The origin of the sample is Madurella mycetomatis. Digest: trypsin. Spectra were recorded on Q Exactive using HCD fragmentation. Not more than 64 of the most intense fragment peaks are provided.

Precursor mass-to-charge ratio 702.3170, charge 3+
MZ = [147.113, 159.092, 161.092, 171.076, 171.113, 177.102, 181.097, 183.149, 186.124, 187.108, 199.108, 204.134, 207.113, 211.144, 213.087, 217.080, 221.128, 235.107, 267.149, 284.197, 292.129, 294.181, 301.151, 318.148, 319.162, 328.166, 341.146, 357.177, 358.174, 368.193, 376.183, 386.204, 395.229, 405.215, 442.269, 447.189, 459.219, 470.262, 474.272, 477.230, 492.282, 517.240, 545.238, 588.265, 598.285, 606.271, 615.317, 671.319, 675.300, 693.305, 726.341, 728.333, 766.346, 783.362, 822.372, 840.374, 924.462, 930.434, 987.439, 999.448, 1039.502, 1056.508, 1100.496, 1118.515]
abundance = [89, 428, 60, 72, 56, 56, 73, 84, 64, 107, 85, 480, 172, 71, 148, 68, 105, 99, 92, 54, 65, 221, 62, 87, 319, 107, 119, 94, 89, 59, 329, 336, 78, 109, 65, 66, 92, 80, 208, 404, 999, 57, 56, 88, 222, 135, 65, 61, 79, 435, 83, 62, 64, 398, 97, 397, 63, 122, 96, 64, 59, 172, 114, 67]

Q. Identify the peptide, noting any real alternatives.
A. KAADPDQGFSTFFSETGN(+0.98)GK (very strong, 99%)

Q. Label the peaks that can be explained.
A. 147.113 = y1, 186.124 = y2-H2O, 187.108 = y2-NH3, 204.134 = y2, 207.113 = int. FS-CO, 213.087 = int. DP, 217.080 = int. SE, 235.107 = int. FS, 292.129 = int. GFS, 301.151 = y3-H2O, 319.162 = y3, 341.146 = int. PDQ, 358.174 = y4-H2O, 368.193 = b4-H2O, 376.183 = y4, 386.204 = b4, 459.219 = y5-H2O, 477.230 = y5, 545.238 = int. PDQGF, 588.265 = y11++, 598.285 = b6, 606.271 = y6, 675.300 = y7-H2O, 693.305 = y7, 726.341 = b7, 783.362 = b8, 840.374 = y8, 930.434 = b9, 987.439 = y9, 999.448 = b10-H2O, 1100.496 = b11-H2O, 1118.515 = b11

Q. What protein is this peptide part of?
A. Tubulin alpha chain (MMYC01_202295, A0A175W8P0), residues 41 to 60.

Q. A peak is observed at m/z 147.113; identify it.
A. The signal at m/z 147.113 corresponds to y1, namely the last residue (K), charge 1+.

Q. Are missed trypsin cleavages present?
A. 1, after K1.